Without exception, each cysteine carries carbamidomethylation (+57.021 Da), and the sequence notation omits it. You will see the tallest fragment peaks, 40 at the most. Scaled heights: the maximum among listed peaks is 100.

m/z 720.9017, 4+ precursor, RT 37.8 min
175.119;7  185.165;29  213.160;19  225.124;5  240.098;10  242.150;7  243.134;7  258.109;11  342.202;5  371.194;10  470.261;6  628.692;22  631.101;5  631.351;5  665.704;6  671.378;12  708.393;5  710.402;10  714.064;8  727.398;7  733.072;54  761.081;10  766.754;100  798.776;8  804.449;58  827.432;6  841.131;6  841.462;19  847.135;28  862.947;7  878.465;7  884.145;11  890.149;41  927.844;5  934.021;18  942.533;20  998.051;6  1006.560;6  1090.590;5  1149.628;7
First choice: VLEQLTGQQPVFSKARYTVRSFGIR
Estimated confidence: strong, 90%
Modified residues: none
Mass error: +0.2 ppm
Bonds covered: 10 of 24
Measured neutral mass: 2879.578 Da
Assignments:
y1 175.12
a2 185.17
b2 213.16
internal-LE-H2O 225.12
internal-EQ-H2O 240.10
internal-QL 242.15
internal-LE 243.13
internal-EQ 258.11
b3 342.20
internal-LEQ 371.19
b4 470.26
y16+++ 628.69
y17+++ 671.38
y18+++ 714.06
y19+++ 733.07
y20+++ 766.75
y21+++ 804.45
y22+++ 847.14
y23+++ 890.15
y24+++ 927.84
y16-NH3++ 934.02
y16++ 942.53
y17-NH3++ 998.05
y17++ 1006.56
y19-NH3++ 1090.59
y20++ 1149.63

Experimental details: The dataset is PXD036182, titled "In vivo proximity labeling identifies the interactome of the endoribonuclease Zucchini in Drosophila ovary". The sample derives from Drosophila melanogaster. Sample conditions: material: ovary; genotype: transgenic Zucchini-TurboID; treatment: bait: Zucchini-TurboID; extract: streptavidin-enriched biotinylated peptides. Digested with trypsin. How were the spectra acquired? On Orbitrap Eclipse, using HCD.